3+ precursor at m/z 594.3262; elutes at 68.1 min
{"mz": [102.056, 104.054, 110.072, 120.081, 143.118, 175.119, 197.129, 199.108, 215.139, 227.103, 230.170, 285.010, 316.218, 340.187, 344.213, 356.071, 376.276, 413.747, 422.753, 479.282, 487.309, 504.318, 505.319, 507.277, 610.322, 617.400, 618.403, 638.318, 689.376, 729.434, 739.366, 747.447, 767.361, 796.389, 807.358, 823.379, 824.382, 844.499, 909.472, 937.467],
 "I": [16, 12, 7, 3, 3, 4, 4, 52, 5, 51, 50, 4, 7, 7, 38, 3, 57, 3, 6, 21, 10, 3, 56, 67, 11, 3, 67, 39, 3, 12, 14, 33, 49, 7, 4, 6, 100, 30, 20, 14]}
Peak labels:
* 376.276 = y_1 +K(tmt)
* 505.319 = y_2 +E
* 618.403 = y_3 +L
* 747.447 = y_4 +E
* 844.499 = y_5 +P
* 422.753 = y_5^2+
* 344.213 = b_1 +(tmt)-N
* 507.277 = b_2 +Y
* 638.318 = b_3 +M
* 767.361 = b_4 +E
* 824.382 = b_5 +G
* 937.467 = b_6 +L
* 487.309 = y_2-18
* 729.434 = y_4-18
* 413.747 = y_5-18^2+
* 807.358 = b_5-17
* 316.218 = a_1
* 479.282 = a_2
* 610.322 = a_3
* 739.366 = a_4
* 796.389 = a_5
* 909.472 = a_6
* 199.108 = internal-PE-28
* 227.103 = internal-PE
* 340.187 = internal-LPE
* 102.056 = imm. E
* 104.054 = imm. M
* 230.170 = cleaved tag
Match: (tmt)-NYMEGLPELEK(tmt) - 99%
Modifications: a TMT 6/10/11-plex tag on the N-terminus and a TMT 6/10/11-plex tag on K11
Elemental formula: C74[13C]8H131N15[15N]2O24S
Monoisotopic mass: 1779.9483 Da
Mass error: +4.8 ppm
Intensity explained: 95%
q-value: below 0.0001
Species: Mus musculus
Precursor neutral mass: 1779.957 Da
Residues the ladder does not order: none

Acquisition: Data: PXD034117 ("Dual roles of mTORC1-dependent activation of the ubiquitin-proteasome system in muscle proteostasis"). The sample material stems from Mus musculus. Experimental condition: material: skeletal muscle. The protease here was trypsin. Instrument = Q Exactive HF.